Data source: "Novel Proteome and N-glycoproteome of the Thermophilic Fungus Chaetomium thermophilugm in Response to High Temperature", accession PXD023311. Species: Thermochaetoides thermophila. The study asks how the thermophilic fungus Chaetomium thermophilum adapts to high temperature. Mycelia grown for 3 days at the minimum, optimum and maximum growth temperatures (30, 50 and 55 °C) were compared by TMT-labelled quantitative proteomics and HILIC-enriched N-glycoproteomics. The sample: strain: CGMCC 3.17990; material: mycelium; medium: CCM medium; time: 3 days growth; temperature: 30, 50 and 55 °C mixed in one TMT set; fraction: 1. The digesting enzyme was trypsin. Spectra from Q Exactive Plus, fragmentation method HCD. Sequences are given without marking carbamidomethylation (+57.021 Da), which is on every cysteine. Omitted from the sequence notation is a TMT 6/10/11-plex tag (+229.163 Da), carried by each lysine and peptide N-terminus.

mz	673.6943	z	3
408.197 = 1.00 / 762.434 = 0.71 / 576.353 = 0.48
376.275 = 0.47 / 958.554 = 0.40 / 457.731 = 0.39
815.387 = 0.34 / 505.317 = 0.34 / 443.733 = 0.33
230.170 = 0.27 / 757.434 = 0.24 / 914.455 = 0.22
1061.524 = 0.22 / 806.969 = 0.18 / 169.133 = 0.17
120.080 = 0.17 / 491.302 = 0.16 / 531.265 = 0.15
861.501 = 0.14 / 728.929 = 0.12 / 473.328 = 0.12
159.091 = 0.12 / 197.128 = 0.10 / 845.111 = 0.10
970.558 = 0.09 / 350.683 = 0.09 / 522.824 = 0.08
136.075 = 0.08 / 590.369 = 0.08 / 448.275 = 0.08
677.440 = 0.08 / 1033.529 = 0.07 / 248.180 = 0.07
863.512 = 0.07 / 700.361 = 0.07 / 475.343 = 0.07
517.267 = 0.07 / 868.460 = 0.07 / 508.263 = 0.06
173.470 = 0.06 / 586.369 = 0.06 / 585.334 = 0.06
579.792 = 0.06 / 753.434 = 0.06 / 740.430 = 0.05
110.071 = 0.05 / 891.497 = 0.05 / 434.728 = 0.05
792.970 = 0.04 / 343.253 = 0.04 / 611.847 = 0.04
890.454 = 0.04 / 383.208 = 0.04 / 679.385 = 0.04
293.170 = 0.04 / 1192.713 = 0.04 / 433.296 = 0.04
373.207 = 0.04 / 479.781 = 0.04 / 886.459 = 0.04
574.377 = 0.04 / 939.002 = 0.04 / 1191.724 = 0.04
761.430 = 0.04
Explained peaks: imm(H) 110.071, imm(F) 120.080, imm(W) 159.091, int. PV-CO 169.133, int. PV 197.128, intact tag 230.170, b3++ 293.170, b4++ 350.683, y4-NH3++ 373.207, y1 376.275, int. PVW 383.208, b5++ 408.197, b2 448.275, b6++ 457.731, y6++ 479.781, y2 505.317, b7++ 531.265, y3 576.353, b8++ 579.792, b3 585.334, b4 700.361, y4 762.434, b5 815.387, y5 861.501, a6 886.459, b6 914.455, y6 958.554, a7 1033.529, b7 1061.524
Assignment: AFHN(+0.98)DVFPVWAEK - 0.99
Modifications: deamidation on N4
Intensity explained: 69%
Bonds covered: 11 of 12
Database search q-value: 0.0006
Organism: Chaetomium thermophilum
Neutral mass: 2018.061 Da
Stretches of unproven order: A1-F2